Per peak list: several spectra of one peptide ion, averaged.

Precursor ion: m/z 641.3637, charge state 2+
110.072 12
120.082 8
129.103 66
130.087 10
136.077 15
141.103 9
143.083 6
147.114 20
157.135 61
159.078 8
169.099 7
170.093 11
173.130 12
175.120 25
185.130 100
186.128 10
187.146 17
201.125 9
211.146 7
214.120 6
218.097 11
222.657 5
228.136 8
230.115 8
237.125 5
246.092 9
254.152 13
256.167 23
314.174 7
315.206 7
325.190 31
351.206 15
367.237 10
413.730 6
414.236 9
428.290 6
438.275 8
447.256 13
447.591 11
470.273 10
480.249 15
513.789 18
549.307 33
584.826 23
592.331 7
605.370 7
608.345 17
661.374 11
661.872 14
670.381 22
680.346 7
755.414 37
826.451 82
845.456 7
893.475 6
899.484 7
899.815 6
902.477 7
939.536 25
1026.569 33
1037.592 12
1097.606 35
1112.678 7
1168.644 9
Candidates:
1. LAASIAFKEGFK: high
Theoretical neutral mass: 1280.7129 Da | Share of listed intensity explained: 67% | Residues the ladder does not order: G10-F11
Peak identities:
| m/z | ion |
|---|---|
| 120.082 | immonium F |
| 129.103 | y1-H2O |
| 130.087 | y1-NH3 |
| 143.083 | AA internal |
| 147.114 | y1 |
| 157.135 | a2 |
| 159.078 | AS internal |
| 173.130 | SI-CO internal |
| 185.130 | b2 |
| 201.125 | SI internal |
| 230.115 | AAS internal |
| 256.167 | b3 |
| 325.190 | b4-H2O |
| 351.206 | y3 |
| 413.730 | y7²⁺ |
| 438.275 | b5-H2O |
| 470.273 | y8²⁺ |
| 480.249 | y4 |
| 513.789 | y9²⁺ |
| 549.307 | y10²⁺ |
| 584.826 | y11²⁺ |
| 608.345 | y5 |
| 755.414 | y6 |
| 826.451 | y7 |
| 939.536 | y8 |
| 1026.569 | y9 |
| 1097.606 | y10 |
| 1168.644 | y11 |

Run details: The biological source of the sample is Escherichia coli. Precursors were fragmented using HCD.